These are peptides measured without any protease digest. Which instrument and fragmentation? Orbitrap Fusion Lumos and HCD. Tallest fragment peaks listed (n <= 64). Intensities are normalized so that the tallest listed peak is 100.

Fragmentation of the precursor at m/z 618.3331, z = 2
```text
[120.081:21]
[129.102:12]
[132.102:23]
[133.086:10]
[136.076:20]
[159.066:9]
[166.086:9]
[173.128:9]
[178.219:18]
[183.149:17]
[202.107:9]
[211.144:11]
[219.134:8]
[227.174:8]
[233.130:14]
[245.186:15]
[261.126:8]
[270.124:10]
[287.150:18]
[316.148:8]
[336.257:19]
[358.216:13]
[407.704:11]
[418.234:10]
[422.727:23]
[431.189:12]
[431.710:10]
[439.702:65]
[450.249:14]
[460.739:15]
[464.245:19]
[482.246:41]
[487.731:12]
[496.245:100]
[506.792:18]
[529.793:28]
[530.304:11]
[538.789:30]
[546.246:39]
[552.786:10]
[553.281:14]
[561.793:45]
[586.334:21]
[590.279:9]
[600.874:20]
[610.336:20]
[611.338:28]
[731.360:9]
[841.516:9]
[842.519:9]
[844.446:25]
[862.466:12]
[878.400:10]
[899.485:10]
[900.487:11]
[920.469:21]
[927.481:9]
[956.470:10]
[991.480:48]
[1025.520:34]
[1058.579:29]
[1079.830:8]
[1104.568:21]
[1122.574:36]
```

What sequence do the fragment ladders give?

Precursor (2+) at m/z 618.3331: neutral mass 1234.652 Da.

y ladder as read from the C-terminus, with water plus a proton (19.018) as the base:
y1 132.102: +113.084 = L/I
y2 245.186: +113.084 = L/I
y 862.466: +617.280 = a stretch that the mass alone does not identify
y 1025.520: +163.054 = Y
y 1122.574: +97.054 = P
How far from the last y ion to MH+? 113.08 = L/I

b fragments, read from the N-terminus, starting with one proton (1.007):
b2 211.144: +210.137 = maybe L/I + P; order not shown
b4 530.304: +319.160 = maybe R + Y; order not shown
b6 844.446: +314.142 = maybe Q + W; order not shown
b7 991.480: +147.034 = M(+15.99)
b8 1104.568: +113.088 = L/I
Step from the final b ion to the whole peptide (MH+ - H2O): 113.08 = L/I

Given the precursor mass, the b ion at 530.304 and the y ion at 862.466 break bonds that are 156.10 apart: R

Reading, N- to C-terminus: LPYR<314.142>M[+15.9949]LL (unresolved stretches are given as masses). L = Leu or Ile.

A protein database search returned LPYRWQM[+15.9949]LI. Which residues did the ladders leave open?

314.142 Da is WQ, whose residues add up to 314.138.
Peptide mass: 1234.653 Da (calculated).

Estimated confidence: 99%
Interpreted peaks:
132.102 → y1
136.076 → imm Y
183.149 → a2
211.144 → b2
227.174 → y2-18
245.186 → y2
422.727 → b6^2
487.731 → b7-17^2
496.245 → b7^2
529.793 → y8-64^2
530.304 → b4
552.786 → b8^2
553.281 → y8-17^2
561.793 → y8^2
586.334 → precursor-64^2
731.360 → internal PYRWQ
844.446 → b6
862.466 → y6
878.400 → internal PYRWQM[+15.9949]
927.481 → b7-64
991.480 → b7
1025.520 → y7
1058.579 → y8-64
1104.568 → b8
1122.574 → y8